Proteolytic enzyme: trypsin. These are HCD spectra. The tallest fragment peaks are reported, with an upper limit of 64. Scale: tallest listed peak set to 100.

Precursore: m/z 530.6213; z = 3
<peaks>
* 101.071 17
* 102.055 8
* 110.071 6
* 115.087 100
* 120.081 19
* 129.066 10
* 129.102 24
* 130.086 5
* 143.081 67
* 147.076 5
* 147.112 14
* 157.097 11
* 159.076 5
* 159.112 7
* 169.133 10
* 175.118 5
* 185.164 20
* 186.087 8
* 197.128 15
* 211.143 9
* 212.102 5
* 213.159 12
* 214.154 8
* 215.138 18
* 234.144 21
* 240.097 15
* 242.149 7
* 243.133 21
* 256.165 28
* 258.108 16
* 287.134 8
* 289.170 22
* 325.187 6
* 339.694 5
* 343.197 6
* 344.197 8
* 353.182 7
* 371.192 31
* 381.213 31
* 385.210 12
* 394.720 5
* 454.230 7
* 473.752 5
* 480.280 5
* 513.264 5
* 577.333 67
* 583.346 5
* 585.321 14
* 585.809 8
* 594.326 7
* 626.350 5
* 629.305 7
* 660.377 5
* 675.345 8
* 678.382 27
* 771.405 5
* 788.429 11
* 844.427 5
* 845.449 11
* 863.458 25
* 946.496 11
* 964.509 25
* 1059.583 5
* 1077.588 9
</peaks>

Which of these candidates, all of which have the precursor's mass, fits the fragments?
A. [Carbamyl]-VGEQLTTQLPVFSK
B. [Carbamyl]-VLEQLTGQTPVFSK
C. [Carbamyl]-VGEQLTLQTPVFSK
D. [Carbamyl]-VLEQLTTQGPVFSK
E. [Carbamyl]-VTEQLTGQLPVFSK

B

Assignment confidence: almost certain
Peak identities:
115.09	a1
577.33	y5
143.08	b1
371.19	int. LEQ
381.21	y3
256.17	b2
678.38	y6
964.51	y9
863.46	y8
129.10	y1-H2O
289.17	y5^2
243.13	int. LE
234.14	y2
120.08	immonium F
215.14	int. LT
101.07	immonium Q
258.11	int. EQ
240.10	int. EQ-H2O
197.13	int. PV
147.11	y1
385.21	b3
845.45	y8-H2O
946.50	y9-H2O
788.43	y7-H2O
169.13	int. PV-CO
1077.59	y10
344.20	int. PVF
214.15	int. QL-CO
186.09	int. GQ
102.06	immonium E
287.13	int. TGQ
242.15	int. QL
594.33	y11-H2O^2
353.18	int. LEQ-H2O
325.19	int. QLT-H2O
343.20	int. QLT
1059.58	y10-H2O
159.08	int. TG
513.26	b4
473.75	y9-H2O^2
394.72	y7-H2O^2
339.69	y6^2
480.28	y4
660.38	y6-H2O
130.09	y1-NH3
626.35	b5